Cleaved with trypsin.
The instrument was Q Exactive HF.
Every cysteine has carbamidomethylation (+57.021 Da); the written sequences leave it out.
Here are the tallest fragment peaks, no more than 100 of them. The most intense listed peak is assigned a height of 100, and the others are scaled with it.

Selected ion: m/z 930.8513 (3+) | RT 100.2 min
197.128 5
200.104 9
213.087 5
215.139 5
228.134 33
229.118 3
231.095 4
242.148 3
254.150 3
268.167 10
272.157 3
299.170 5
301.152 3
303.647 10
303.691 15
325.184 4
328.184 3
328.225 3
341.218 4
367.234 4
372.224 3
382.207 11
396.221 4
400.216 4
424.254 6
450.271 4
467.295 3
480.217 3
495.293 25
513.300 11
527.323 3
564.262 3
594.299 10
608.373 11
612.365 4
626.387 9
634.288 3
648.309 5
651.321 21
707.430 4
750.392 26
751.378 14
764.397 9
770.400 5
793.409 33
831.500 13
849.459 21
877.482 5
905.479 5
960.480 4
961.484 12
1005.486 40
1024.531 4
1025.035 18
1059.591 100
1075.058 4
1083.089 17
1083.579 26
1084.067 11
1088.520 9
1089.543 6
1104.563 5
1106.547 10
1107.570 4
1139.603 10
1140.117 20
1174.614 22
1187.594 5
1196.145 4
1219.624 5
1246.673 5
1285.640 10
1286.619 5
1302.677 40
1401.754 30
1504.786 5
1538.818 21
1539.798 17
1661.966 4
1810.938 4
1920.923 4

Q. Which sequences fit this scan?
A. GAVATLLVQQGTLHVQDPIVVGNTFGR [very strong, 99%]

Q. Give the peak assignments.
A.
197.128	int. TL-H2O
213.087	int. DP
215.139	int. TL
228.134	b3
242.148	int. AVA
299.170	b4
328.225	int. TLL
341.218	int. LVQ
372.224	a5
382.207	b5-H2O
400.216	b5
480.217	int. HVQD
495.293	b6-H2O
513.300	b6
594.299	y5
608.373	b7-H2O
626.387	b7
634.288	y6-NH3
651.321	y6
750.392	y7
849.459	y8
905.479	y17^2+
1024.531	y19-H2O^2+
1025.035	y19-NH3^2+
1059.591	y10
1083.089	y20^2+
1139.603	y21^2+
1174.614	y11
1196.145	y22^2+
1246.673	y23^2+
1285.640	y12-NH3
1302.677	y12
1401.754	y13
1538.818	y14

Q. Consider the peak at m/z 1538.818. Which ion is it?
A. m/z 1538.818, ion y14, the last 14 residues (HVQDPIVVGNTFGR), charge 1+.